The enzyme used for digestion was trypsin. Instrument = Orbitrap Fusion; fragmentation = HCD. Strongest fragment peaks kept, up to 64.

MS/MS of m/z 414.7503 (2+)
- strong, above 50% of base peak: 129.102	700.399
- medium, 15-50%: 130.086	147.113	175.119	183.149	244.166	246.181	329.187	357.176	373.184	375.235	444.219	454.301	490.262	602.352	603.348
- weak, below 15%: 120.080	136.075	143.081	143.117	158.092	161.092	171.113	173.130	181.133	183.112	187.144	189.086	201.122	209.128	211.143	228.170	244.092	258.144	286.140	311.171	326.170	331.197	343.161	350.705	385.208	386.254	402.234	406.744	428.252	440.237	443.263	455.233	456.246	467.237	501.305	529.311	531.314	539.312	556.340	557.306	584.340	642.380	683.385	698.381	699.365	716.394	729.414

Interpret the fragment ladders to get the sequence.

The neutral mass of the precursor (m/z 414.7503, 2+) is 827.486 Da.

In the y series, reading runs from the C-terminus and begins at water plus a proton (19.018):
y1 175.119: +156.101 = R
y3 375.235: +200.116 = a gap that may be L/I + S, or T + V (this step gives no order)
y4 490.262: +115.027 = D
y5 603.348: +113.086 = L/I
y6 700.399: +97.051 = P
MH+ exceeds the last y ion by 128.09, corresponding to K

The steps fix KPLD{200.116}R, where a mass stands for residues that they leave open. L = Leu or Ile.

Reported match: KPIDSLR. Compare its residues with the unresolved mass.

200.116 Da is SL, whose residues add up to 200.116.
Peptide mass: 827.487 Da (calculated).

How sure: confident, 99%
Assigned peaks:
mz,ion
700.40,y6
603.35,y5
490.26,y4
175.12,y1
375.24,y3
350.71,y6(2+)
209.13,b2-17
326.17,internal-PID
158.09,y1-17